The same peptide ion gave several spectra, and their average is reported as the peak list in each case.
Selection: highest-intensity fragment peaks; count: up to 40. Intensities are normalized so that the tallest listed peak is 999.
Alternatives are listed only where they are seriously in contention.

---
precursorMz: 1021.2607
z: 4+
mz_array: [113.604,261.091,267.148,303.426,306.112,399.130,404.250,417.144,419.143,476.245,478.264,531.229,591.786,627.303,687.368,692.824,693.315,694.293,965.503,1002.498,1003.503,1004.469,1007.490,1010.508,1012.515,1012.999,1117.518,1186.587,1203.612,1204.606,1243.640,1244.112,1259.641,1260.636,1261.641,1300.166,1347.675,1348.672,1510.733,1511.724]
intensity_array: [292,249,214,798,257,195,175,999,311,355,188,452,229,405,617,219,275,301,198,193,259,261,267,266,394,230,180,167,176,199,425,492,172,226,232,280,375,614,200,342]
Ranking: {"FFEVM(ox)KGNNVAMVINGDQGTISRIDVLDSDIPADTGVK": "high, 85%", "other": "very low, 15%"}
Explained intensity: 25%
Stretches of unproven order: F1-V10, G16-D28, S29-I31, P32-D34, T35-K38
What each peak is:
- 687.368: y(7)
- 1243.640: y(24)++
- 627.303: b(11)++
- 1300.166: y(25)++
- 693.315: b(12)++ 13C
- 591.786: b(10)++
- 692.824: b(12)++
- 267.148: a(2)
- 1002.498: y(10)
- 404.250: y(4)
- 1186.587: y(23)++

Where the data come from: The biological source of the sample is Escherichia coli. The data were collected using HCD fragmentation.